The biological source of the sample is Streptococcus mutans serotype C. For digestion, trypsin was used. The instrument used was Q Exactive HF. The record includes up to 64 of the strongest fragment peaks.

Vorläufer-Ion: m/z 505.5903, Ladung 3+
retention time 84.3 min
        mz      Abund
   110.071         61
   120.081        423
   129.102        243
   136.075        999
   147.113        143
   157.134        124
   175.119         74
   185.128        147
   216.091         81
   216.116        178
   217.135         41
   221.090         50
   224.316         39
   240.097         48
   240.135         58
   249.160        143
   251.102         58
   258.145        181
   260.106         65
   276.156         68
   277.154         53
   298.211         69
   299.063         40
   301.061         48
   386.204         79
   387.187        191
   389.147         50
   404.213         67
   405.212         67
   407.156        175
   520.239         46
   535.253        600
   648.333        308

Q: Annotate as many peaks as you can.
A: 147.113 y(1) +K | 276.156 y(2) +E | 404.213 y(3) +Q | 535.253 y(4) +M | 648.333 y(5) +L | 185.128 b(2) +LA | 298.211 b(3) +L | 129.102 y(1)-H2O | 258.145 y(2)-H2O | 386.204 y(3)-H2O | 387.187 y(3)-NH3 | 157.134 a(2) | 221.090 internal-YG | 249.160 internal-LY-CO | 260.106 internal-MQ | 277.154 internal-LY | 389.147 internal-MQE | 405.212 internal-ALYG | 407.156 internal-YGAD | 136.075 Imm-Y

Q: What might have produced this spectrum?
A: LALYGADYLMQEK
Conf.: 0.99

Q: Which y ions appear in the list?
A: y1, y2, y3, y4 and y5.